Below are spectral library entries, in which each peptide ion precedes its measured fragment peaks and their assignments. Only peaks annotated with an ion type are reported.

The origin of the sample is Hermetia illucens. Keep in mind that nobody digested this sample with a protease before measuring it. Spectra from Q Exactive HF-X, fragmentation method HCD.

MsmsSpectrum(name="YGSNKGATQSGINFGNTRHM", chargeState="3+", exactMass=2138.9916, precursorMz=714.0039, mass_to_charge=[1233.576, 1164.560, 1146.550, 1129.521, 1089.530, 1051.481, 1034.455, 1033.469, 976.443, 959.414, 907.423, 862.399, 795.876, 779.364, 761.358, 708.336, 678.317, 658.309, 573.780, 550.257, 544.271, 526.249, 517.732, 517.239, 488.725, 480.216, 443.218, 431.704, 308.126, 287.117, 262.119, 234.124, 221.093, 193.097], RelativeIntensity=[15.7, 6.4, 14.8, 6.5, 9.8, 37.9, 12.2, 9.7, 100.0, 18.8, 11.2, 59.9, 8.1, 12.3, 7.7, 7.2, 12.2, 17.6, 7.5, 7.0, 10.3, 6.7, 7.1, 16.6, 21.9, 8.2, 6.3, 16.2, 7.1, 14.5, 7.3, 14.3, 16.7, 6.5], annotation=["y11", "b12", "y10", "y10-NH3", "y9", "b11", "b11-NH3", "b11-H2O", "y8", "y8-NH3", "b9", "y7", "y15^2", "b8", "b8-H2O", "parent-NH3^3", "b7", "y5", "y10^2", "b5", "y4", "b11^2", "b11-NH3^2", "b11-H2O^2", "y8^2", "y8-NH3^2", "y3", "y7^2", "b3", "y2", "internal-NF", "internal-NF-CO", "b2", "a2"])
Posterior probability: 99%

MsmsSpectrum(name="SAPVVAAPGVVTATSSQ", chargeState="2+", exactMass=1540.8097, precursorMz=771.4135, mass_to_charge=[946.485, 928.475, 849.477, 693.344, 596.343, 594.271, 578.332, 576.265, 525.305, 507.294, 493.223, 454.268, 438.275, 436.257, 422.189, 367.235, 355.199, 353.219, 339.202, 337.188, 327.204, 321.141, 303.130, 296.197, 268.166, 256.130, 254.150, 238.120, 234.109, 217.082, 216.098, 201.124, 197.129, 173.129, 173.092, 169.134, 155.082, 147.077, 130.050], RelativeIntensity=[44.5, 10.7, 11.3, 8.6, 24.3, 14.3, 27.9, 8.4, 49.3, 72.1, 11.5, 34.4, 31.0, 54.3, 15.4, 39.0, 44.2, 35.5, 8.6, 35.3, 17.6, 20.4, 8.4, 60.6, 12.1, 43.3, 27.0, 12.7, 84.2, 18.6, 16.4, 9.9, 67.0, 17.0, 10.0, 49.0, 13.6, 100.0, 43.9], annotation=["y10", "y10-H2O", "b10", "y7", "b7", "y6", "b7-H2O", "y6-H2O", "b6", "b6-H2O", "y5", "b5", "internal-PVVAA", "b5-H2O", "y4", "internal-APVV", "b4", "internal-PGVV", "internal-VAAP", "b4-H2O", "a4", "y3", "y3-H2O", "internal-PVV", "internal-APV", "b3", "internal-PGV", "b3-H2O", "y2", "y2-NH3", "y2-H2O", "internal-VT", "internal-PV", "internal-VT-CO", "internal-TA", "internal-PV-CO", "internal-PG", "y1", "y1-NH3"])
Posterior probability: 99%

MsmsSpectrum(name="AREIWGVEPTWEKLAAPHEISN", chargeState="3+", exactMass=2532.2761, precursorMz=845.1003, mass_to_charge=[1454.709, 1325.659, 1297.672, 1208.622, 1139.584, 1121.576, 1111.588, 1079.586, 1036.542, 968.005, 951.493, 941.485, 919.487, 913.495, 883.964, 848.446, 838.404, 812.443, 767.365, 713.374, 696.332, 679.302, 656.355, 642.324, 599.278, 514.230, 470.271, 364.161, 316.154, 267.108, 240.135, 235.120, 227.102, 220.093, 207.126, 199.108], RelativeIntensity=[27.3, 15.4, 7.1, 6.7, 26.9, 13.9, 8.8, 11.9, 6.4, 11.8, 13.8, 100.0, 21.7, 16.1, 13.0, 17.8, 14.6, 43.3, 11.9, 22.2, 36.2, 7.2, 10.2, 6.5, 10.2, 7.6, 8.8, 16.8, 12.8, 6.5, 16.1, 21.6, 7.7, 16.2, 7.9, 11.1], annotation=["b12", "b11", "a11", "y11", "b10", "b10-H2O", "a10", "y10", "b18^2", "b17^2", "y9", "b8", "b16^2", "a8", "b15^2", "b14^2", "y8", "b7", "y7", "b6", "y6", "y6-NH3", "b5", "internal-PTWEK", "y5", "internal-EPTW", "b4", "internal-PHE", "y3-NH3", "internal-HE", "internal-AAP", "internal-PH", "internal-EP", "y2", "internal-PH-CO", "internal-PT"])
Posterior probability: 99%